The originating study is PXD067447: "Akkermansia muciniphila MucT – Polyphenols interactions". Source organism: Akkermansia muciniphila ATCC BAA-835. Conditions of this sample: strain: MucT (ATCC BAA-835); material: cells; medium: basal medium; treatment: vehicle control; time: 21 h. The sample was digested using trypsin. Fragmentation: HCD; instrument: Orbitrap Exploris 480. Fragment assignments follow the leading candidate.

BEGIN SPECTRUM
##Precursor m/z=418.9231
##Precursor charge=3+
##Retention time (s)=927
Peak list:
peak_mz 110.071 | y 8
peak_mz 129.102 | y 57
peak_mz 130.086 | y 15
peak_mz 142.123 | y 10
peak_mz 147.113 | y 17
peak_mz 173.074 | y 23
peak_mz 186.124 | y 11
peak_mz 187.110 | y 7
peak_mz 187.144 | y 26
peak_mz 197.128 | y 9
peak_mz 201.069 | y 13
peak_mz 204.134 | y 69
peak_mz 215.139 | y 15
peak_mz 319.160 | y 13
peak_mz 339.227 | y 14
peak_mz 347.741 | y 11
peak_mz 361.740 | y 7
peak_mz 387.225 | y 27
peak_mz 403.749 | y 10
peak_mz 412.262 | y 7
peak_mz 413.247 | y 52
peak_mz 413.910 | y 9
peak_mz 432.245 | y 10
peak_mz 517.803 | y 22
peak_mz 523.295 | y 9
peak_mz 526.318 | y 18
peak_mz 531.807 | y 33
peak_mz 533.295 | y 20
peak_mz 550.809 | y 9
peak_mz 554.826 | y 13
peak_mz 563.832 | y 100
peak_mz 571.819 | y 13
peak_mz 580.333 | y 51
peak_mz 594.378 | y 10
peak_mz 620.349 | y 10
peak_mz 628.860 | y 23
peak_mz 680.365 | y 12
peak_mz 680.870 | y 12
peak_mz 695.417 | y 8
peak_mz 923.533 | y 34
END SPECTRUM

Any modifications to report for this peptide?
No, there is none to report.

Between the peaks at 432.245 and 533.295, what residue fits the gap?
Here the gap is 101.050, a match for threonine (T) with its residue mass of 101.048.

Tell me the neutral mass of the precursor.
Using (m/z − 1.00728) × 3, the mass is 1253.747 Da.

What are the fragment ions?
| m/z | ion |
|---|---|
| 147.113 | y1 |
| 204.134 | y2 |
| 319.160 | y3 |
| 432.245 | y4 |
| 533.295 | y5 |
| 563.832 | y11(2+) |
| 186.124 | b2 |
| 361.740 | b7(2+) |
| 412.262 | b8(2+) |
| 526.318 | b10(2+) |
| 554.826 | b11(2+) |
| 129.102 | y1-18 |
| 130.086 | y1-17 |
| 187.110 | y2-17 |
| 403.749 | b8-17(2+) |
| 517.803 | b10-17(2+) |
| 413.247 | parent-17(3+) |
| 187.144 | internal-IT-28 |
| 197.128 | internal-IT-18 |
| 215.139 | internal-IT |

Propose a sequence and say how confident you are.
KGIRGPITLDGK (0.99)

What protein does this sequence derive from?
Beta-galactosidase (Amuc_1686, B2UM60), residues 487 to 498.

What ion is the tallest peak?
Identity of m/z 563.832: y11(2+) - the last 11 residues (GIRGPITLDGK), charge 2+.

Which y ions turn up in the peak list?
y1, y2, y3, y4, y5 and y11.

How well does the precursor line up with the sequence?
Error +1.5 ppm vs. calculated m/z 418.9225.